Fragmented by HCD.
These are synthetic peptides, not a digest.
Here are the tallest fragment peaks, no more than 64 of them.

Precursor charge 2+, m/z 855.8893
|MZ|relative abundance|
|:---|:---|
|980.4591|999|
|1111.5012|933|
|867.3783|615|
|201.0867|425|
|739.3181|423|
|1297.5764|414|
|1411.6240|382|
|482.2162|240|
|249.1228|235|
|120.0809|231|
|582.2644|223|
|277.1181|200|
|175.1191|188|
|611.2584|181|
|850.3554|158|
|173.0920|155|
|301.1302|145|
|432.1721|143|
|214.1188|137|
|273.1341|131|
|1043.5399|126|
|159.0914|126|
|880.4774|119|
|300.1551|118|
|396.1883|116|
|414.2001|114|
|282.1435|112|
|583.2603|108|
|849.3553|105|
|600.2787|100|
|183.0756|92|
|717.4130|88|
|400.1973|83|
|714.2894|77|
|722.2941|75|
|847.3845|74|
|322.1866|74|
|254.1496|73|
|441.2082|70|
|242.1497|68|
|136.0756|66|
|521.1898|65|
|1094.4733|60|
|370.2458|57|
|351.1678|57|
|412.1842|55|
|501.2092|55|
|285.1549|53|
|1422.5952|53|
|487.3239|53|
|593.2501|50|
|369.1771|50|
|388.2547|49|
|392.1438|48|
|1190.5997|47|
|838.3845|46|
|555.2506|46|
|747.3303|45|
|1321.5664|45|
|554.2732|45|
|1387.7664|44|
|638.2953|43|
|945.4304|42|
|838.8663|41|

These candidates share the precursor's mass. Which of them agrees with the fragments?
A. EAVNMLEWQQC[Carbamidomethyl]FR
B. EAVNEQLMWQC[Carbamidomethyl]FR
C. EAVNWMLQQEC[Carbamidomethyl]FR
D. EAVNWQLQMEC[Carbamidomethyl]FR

C, EAVNWMLQQEC[Carbamidomethyl]FR. Match counts for b and y ions: 8 for A, 8 for B, 14 for C and 11 for D.

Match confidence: 99%
Peak annotations: 120.0809 = Imm-F, 159.0914 = Imm-W, 173.0920 = a2, 175.1191 = y1, 183.0756 = b2-18, 201.0867 = b2, 214.1188 = internal-VN, 242.1497 = internal-LQ, 273.1341 = internal-NW-28, 282.1435 = b3-18, 285.1549 = internal-AVN, 300.1551 = b3, 301.1302 = internal-NW, 322.1866 = y2, 396.1883 = b4-18, 400.1973 = internal-VNW, 414.2001 = b4, 432.1721 = internal-NWM, 482.2162 = y3, 582.2644 = b5-18, 593.2501 = y4-18, 600.2787 = b5, 611.2584 = y4, 714.2894 = b6-17, 722.2941 = y5-17, 739.3181 = y5, 747.3303 = y11-17(2+), 847.3845 = prec-17(2+), 850.3554 = y6-17, 867.3783 = y6, 980.4591 = y7, 1094.4733 = y8-17, 1111.5012 = y8, 1297.5764 = y9, 1411.6240 = y10